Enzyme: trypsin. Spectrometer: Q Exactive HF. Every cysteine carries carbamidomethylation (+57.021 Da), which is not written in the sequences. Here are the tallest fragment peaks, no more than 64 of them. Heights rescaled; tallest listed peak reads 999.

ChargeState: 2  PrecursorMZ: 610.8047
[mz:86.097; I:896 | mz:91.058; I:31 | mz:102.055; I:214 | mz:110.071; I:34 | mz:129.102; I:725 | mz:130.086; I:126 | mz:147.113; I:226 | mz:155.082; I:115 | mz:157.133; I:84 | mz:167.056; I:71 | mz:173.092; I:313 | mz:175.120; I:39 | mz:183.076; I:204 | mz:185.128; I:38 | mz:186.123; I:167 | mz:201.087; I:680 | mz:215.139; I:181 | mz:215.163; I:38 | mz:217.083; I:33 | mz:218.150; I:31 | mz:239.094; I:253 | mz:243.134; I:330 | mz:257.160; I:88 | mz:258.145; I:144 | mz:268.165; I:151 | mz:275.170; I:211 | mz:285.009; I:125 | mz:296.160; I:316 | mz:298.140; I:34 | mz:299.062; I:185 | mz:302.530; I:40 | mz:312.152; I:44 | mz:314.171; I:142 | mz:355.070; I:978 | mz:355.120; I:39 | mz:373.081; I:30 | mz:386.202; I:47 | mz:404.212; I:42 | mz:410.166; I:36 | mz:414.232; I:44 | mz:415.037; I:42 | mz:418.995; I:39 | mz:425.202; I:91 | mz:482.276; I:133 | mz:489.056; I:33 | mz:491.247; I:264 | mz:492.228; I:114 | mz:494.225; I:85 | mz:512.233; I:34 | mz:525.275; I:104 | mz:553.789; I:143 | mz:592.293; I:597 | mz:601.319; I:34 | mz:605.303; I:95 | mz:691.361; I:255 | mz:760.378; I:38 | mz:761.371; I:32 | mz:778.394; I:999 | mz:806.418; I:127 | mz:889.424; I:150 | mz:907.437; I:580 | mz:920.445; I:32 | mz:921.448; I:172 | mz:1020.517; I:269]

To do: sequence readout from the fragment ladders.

The 2+ precursor at m/z 610.8047 corresponds to a neutral mass of 1219.595 Da.

y series read C-terminus first; origin at water plus a proton (19.018):
y1 147.113: +128.095 = K
y2 275.170: +128.057 = Q
y3 404.212: +129.042 = E
y4 491.247: +87.035 = S
y5 592.293: +101.046 = T
y6 691.361: +99.068 = V
y7 778.394: +87.033 = S
y8 907.437: +129.043 = E
y9 1020.517: +113.080 = L/I
The gap from the last y ion to the whole peptide (MH+) is 200.09, which corresponds to possibly A + E (order not shown)

Reading the b ions from the N-terminus, with a proton (1.007) as the start:
b2 201.087: +200.080 = possibly A + E (order not shown)
b3 314.171: +113.084 = L/I

These steps get as far as [200.080]LESVTSEQK, leaving the gaps open. Each L may be isoleucine.

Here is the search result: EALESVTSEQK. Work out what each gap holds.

The gap of 200.080 is EA, calculated 200.080.
Total: 1219.593 Da calculated, 1219.595 Da from the precursor.

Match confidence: 99%
Annotation: y1 147.113, y2 275.170, y3 404.212, y4 491.247, y5 592.293, y6 691.361, y7 778.394, y8 907.437, y9 1020.517, b2 201.087, b3 314.171, y1-H2O 129.102, y1-NH3 130.086, y2-H2O 257.160, y2-NH3 258.145, y3-H2O 386.202, y7-H2O 760.378, y7-NH3 761.371, y8-H2O 889.424, b2-H2O 183.076, b3-H2O 296.160, b4-H2O 425.202, b5-H2O 512.233, a1 102.055, a2 173.092, internal AL-CO 157.133, internal AL 185.128, internal LE-CO 215.139, internal ES 217.083, internal LE 243.134, immonium L/I 86.097